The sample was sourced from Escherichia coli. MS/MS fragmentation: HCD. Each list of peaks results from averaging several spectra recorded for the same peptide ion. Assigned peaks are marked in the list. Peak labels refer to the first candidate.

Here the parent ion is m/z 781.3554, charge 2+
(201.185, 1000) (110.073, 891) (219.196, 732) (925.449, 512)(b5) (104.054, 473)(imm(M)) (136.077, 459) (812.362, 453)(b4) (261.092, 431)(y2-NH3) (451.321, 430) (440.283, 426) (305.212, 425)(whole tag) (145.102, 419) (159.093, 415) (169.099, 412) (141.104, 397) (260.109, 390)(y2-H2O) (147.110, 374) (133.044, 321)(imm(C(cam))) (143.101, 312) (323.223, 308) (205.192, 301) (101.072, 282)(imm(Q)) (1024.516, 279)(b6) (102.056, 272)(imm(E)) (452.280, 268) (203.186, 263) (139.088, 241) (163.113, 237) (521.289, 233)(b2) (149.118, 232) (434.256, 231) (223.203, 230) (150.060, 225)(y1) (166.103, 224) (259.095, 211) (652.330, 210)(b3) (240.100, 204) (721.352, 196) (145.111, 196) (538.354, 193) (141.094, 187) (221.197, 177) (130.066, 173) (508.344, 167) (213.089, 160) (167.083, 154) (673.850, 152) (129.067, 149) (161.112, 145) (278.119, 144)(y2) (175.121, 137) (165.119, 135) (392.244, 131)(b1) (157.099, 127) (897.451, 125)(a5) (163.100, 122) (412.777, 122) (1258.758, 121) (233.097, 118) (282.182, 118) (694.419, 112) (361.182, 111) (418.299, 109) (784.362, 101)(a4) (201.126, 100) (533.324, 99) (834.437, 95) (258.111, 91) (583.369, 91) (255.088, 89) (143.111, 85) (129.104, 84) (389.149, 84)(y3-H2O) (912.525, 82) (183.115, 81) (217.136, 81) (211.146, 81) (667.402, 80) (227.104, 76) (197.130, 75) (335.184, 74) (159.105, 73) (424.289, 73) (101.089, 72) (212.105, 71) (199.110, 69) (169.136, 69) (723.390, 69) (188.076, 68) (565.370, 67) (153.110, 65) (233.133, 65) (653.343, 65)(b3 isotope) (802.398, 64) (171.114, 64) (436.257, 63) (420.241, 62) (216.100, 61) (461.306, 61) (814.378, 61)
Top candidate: [iTRAQ8plex]-SEMC[Carbamidomethyl]LVMEQM
ID confidence: 99%
Mods: an iTRAQ 8-plex tag on the N-terminus and carbamidomethylation on C4
Formula: C56[13C]7H108N15[15N]O21S4
Bond coverage: 8 of 9
Species: Escherichia coli
Order not shown by the fragments: M7-E8